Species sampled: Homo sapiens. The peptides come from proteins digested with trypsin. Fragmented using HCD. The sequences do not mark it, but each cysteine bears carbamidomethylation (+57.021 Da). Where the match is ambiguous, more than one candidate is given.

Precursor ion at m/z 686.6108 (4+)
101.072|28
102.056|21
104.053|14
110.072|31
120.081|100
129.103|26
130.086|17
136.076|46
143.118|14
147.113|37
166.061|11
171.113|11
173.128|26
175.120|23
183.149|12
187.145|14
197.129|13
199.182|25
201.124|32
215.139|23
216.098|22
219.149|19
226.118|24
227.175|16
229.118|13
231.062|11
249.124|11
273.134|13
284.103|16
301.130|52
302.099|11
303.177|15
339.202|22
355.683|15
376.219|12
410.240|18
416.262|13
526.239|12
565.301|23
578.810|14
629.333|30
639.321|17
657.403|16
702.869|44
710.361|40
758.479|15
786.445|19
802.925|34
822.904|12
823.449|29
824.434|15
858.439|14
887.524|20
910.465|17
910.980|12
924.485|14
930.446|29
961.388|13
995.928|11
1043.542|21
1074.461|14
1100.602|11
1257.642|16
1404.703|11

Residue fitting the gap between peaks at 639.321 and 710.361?
Taking the difference yields 71.040, in agreement with alanine (A), residue mass 71.037.

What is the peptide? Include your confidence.
YHPQIALTSQSLFTLLNNHGPTYK (99%)

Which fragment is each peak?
{"147.113": "y1", "565.301": "y5", "930.446": "y8", "1043.542": "y9", "578.810": "y10++", "1257.642": "y11", "629.333": "y11++", "1404.703": "y12", "702.869": "y12++", "802.925": "y14++", "910.465": "y16++", "301.130": "b2", "526.239": "b4", "639.321": "b5", "710.361": "b6", "355.683": "b6++", "823.449": "b7", "924.485": "b8", "129.103": "y1-H2O", "130.086": "y1-NH3", "858.439": "y15-NH3++", "1100.602": "y20-H2O++", "273.134": "a2", "173.128": "int. SL-CO", "187.145": "int. LT-CO", "197.129": "int. LT-H2O", "199.182": "int. LL-CO", "201.124": "int. SL", "215.139": "int. LT", "216.098": "int. SQ", "226.118": "int. PQ", "227.175": "int. LL", "249.124": "int. FT", "339.202": "int. PQI", "410.240": "int. PQIA", "101.072": "imm(Q)", "110.072": "imm(H)", "120.081": "imm(F)", "136.076": "imm(Y)"}

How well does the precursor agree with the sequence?
The theoretical value, m/z 686.6105, yields a relative error of +0.4 ppm.

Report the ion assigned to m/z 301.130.
The peak at m/z 301.130 is assigned to b2, which represents the first 2 residues (YH), charge 1+.

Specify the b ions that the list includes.
b2, b4, b5, b6, b7 and b8.